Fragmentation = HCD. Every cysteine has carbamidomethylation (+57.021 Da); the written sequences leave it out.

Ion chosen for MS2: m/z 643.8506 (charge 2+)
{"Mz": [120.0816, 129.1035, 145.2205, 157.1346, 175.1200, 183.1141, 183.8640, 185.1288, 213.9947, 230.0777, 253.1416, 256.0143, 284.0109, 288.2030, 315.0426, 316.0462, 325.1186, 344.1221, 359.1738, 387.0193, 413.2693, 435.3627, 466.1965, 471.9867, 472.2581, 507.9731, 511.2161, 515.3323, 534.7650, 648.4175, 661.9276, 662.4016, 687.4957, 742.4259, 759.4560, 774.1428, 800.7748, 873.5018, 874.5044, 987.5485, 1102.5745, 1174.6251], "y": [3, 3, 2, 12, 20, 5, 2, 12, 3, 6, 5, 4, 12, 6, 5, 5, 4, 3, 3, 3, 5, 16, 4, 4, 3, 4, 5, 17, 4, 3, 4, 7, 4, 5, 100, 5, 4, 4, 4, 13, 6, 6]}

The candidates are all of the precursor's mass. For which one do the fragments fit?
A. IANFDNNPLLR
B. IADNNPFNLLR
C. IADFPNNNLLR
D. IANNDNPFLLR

The answer is B. Series b and y, matched ions: 4 for A, 9 for B, 6 for C and 5 for D.

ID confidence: 99%
Interpreted peaks: 120.0816: immonium F, 157.1346: a2, 175.1200: y1, 185.1288: b2, 230.0777: int(DN), 288.2030: y2, 344.1221: int(DNN), 359.1738: int(NPF), 472.2581: int(PFNL), 511.2161: b5-17, 515.3323: y4, 662.4016: y5, 742.4259: y6-17, 759.4560: y6, 873.5018: y7, 874.5044: y7 13C, 987.5485: y8, 1102.5745: y9